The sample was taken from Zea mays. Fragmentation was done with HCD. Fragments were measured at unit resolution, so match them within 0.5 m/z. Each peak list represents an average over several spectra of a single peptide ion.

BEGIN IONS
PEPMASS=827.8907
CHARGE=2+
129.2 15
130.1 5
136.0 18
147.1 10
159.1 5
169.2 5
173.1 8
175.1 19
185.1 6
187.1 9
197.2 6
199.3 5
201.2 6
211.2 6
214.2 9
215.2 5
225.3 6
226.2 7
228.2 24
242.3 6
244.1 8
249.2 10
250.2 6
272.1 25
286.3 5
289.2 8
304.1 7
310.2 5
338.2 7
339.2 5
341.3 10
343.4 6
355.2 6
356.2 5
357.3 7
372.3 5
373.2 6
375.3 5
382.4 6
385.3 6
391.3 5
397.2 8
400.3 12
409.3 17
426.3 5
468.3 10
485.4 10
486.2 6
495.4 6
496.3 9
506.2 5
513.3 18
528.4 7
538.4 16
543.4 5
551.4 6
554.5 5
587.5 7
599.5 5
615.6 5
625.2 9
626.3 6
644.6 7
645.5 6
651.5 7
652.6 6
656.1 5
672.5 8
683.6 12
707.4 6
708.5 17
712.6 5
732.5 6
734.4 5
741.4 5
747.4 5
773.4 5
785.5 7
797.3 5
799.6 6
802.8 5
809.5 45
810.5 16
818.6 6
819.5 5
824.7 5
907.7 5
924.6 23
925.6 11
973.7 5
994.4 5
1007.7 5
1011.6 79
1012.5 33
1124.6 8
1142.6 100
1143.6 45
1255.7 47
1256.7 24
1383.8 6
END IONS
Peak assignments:
173.1 b2+
175.1 y1+
244.1 a3+
272.1 b3+
338.2 y2+
372.3 a4+
382.4 b4-H2O+
391.3 y3-H2O+
400.3 b4+
409.3 y3+
485.4 a5+
495.4 b5-H2O+
496.3 b5-NH3+
513.3 b5+
538.4 y4+
651.5 y5+
683.6 y12-H2O++
708.5 y6+
799.6 y14++
809.5 y7+
810.5 y7+ 13C
924.6 y8+
925.6 y8+ 13C
1011.6 y9+
1012.5 y9+ 13C
1124.6 y10-H2O+
1142.6 y10+
1143.6 y10+ 13C
1255.7 y11+
1256.7 y11+ 13C
1383.8 y12+
Peptide matches:
- GDVQLMSDTGLEAYR (confidence 99%)
Modified residues: none | Formula: C69H111N19O26S | Share of listed intensity explained: 59%